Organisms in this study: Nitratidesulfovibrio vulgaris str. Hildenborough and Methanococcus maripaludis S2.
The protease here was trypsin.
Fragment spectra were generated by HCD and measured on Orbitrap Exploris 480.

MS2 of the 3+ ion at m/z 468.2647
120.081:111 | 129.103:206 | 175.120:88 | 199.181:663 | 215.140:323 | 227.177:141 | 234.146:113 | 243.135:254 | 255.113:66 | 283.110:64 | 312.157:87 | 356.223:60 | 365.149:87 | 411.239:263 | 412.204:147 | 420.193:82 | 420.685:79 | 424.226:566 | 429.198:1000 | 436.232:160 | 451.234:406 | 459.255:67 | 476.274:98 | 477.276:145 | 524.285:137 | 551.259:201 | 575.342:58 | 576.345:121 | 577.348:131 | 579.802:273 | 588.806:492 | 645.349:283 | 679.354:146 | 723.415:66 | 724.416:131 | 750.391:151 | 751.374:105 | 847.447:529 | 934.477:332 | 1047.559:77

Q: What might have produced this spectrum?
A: IIEISPAKDFNR
Estimated probability: 99%

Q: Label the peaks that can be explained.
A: 199.181 [a2], 424.226 [y7++], 847.447 [y7], 588.806 [y10++], 934.477 [y8], 215.140 [internal IE-CO], 645.349 [y11++], 579.802 [y10-H2O++], 243.135 [internal IE], 551.259 [y4], 436.232 [y3], 750.391 [y6], 679.354 [y5], 227.177 [b2], 524.285 [y9++], 120.081 [immonium F], 175.120 [y1], 1047.559 [y9], 356.223 [b3]

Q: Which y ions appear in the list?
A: y1, y3, y4, y5, y6, y7, y8, y9, y10 and y11.

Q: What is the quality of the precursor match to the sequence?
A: m/z calculated: 468.2611. Resulting error: +7.6 ppm.